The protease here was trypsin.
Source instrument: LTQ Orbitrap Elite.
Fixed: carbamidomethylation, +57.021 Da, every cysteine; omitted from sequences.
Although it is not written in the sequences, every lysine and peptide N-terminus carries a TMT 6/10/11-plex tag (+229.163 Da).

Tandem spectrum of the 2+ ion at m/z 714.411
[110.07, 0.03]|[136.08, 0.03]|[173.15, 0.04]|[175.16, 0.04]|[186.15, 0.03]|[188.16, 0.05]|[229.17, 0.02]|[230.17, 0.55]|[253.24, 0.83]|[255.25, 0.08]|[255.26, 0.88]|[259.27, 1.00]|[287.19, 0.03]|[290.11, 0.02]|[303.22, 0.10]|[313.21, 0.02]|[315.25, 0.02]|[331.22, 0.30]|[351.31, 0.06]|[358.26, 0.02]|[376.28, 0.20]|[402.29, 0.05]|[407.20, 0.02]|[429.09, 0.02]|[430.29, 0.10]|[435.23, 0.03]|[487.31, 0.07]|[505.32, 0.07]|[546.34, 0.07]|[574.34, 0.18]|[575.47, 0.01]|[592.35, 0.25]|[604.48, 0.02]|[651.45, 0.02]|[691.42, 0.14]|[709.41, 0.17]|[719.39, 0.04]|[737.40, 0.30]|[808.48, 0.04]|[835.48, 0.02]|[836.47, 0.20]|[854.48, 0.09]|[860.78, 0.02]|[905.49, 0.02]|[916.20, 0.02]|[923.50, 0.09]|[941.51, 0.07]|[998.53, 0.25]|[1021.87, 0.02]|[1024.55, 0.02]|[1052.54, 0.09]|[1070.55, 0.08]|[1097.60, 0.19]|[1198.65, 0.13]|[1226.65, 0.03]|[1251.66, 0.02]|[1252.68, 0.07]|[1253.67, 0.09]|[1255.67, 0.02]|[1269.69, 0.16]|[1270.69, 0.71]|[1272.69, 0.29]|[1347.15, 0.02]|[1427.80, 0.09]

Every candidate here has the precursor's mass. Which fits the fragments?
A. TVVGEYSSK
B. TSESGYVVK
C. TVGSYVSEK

Answer: C, TVGSYVSEK. b and y ions matched: 6 for A, 4 for B and 16 for C.

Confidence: firm, 99%
Fragment matches: immonium Y 136.08; intact tag 230.17; a1 303.22; b1 331.22; y1-H2O 358.26; y1 376.28; a2 402.29; internal-VGSY 407.20; b2 430.29; b3 487.31; y2 505.32; a4 546.34; b4 574.34; y3 592.35; y4 691.42; a5 709.41; b5-H2O 719.39; b5 737.40; a6 808.48; b6 836.47; y5 854.48; b7-H2O 905.49; b7 923.50; y6 941.51; y7 998.53; a8 1024.55; b8 1052.54; y8 1097.60